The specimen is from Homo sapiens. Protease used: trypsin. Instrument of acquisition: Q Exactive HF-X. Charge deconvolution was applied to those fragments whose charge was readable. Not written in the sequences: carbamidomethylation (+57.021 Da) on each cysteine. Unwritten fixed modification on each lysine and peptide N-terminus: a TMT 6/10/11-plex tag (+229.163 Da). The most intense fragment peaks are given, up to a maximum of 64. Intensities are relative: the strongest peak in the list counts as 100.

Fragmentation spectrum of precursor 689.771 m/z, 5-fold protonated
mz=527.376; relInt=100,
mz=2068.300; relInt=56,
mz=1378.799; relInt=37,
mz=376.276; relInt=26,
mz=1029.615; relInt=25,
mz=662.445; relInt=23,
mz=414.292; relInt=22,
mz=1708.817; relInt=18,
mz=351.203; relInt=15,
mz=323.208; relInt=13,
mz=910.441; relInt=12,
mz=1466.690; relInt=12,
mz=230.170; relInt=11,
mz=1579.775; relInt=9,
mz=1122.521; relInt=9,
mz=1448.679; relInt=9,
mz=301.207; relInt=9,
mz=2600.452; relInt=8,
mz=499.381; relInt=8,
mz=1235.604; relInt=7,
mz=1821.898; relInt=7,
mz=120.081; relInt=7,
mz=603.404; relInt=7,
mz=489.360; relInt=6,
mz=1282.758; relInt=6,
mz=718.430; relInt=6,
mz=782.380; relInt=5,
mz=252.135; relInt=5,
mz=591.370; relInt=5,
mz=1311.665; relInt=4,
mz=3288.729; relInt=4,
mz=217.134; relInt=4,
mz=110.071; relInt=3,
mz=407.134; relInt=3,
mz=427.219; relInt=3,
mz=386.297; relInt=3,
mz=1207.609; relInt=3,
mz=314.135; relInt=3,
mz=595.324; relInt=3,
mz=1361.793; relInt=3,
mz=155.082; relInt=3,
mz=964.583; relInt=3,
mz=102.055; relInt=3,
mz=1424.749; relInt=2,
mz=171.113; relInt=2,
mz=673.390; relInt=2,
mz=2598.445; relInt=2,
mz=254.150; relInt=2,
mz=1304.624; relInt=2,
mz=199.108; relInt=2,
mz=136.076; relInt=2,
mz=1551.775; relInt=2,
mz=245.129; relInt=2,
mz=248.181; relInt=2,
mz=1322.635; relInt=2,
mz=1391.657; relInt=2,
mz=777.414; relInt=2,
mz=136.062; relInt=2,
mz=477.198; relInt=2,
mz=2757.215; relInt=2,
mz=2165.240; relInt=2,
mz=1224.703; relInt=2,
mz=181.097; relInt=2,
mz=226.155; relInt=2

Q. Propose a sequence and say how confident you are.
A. ACPSHQPDISSGLELPFPPGVPTLDNIK 99%

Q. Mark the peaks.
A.
376.28 y1
489.36 y2
603.40 y3
718.43 y4
1029.62 y7
1282.76 y10
301.21 b1
782.38 b5
910.44 b6
1122.52 b8
1235.60 b9
1322.64 b10
1466.69 b12
1579.78 b13
1708.82 b14
1821.90 b15
351.20 y4-NH3++
1361.79 y11-H2O
1304.62 b10-H2O
1391.66 b11-H2O
1448.68 b12-H2O
1207.61 a9
1551.78 a13
252.14 internal-PPG
254.15 internal-PGV
427.22 internal-PTLD
595.32 internal-PFPPGV
102.06 E immonium
110.07 H immonium
120.08 F immonium
230.17 cleaved tag

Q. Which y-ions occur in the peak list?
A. y1, y2, y3, y4, y7 and y10.

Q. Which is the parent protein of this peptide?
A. Extracellular matrix protein 1 (ECM1, Q16610), residues 283 to 310.